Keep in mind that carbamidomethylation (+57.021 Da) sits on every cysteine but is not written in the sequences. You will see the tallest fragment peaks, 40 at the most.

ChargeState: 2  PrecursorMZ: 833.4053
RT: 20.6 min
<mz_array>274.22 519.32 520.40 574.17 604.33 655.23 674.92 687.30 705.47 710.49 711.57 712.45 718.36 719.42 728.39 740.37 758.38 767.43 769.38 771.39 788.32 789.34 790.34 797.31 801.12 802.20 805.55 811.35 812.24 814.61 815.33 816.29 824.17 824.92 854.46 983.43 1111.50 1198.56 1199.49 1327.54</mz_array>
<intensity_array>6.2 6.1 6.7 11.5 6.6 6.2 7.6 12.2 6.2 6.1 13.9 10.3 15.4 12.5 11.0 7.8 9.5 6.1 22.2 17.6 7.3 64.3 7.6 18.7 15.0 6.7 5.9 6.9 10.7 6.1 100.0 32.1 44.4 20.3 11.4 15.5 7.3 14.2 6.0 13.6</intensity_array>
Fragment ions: 604.33 is y6+, 767.43 is y7+ +Y, 854.46 is y8+ +S, 983.43 is y9+ +E, 1111.50 is y10+ +Q, 1198.56 is y11+ +S, 1327.54 is y12+ +E, 728.39 is y13++ +Q, 812.24 is b7+, 824.17 is p-H2O++, 1199.49 is y11+ M+1
Ranked matches:
1) PLQESQESYTTGTPK (confidence 99%)
Modified residues: none | Error: +4.0 ppm | Bonds covered: 8 of 14 | Observed mass: 1664.796 Da | Termini: one end was not made by the enzyme

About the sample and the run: Experimental condition: run type: standard; material: synthetic tryptic peptide pool. The peptide ions were fragmented by CID; the mass spectrometer was Orbitrap Fusion ETD. Fragment tolerance: 0.5 m/z. The peptides are synthetic standards.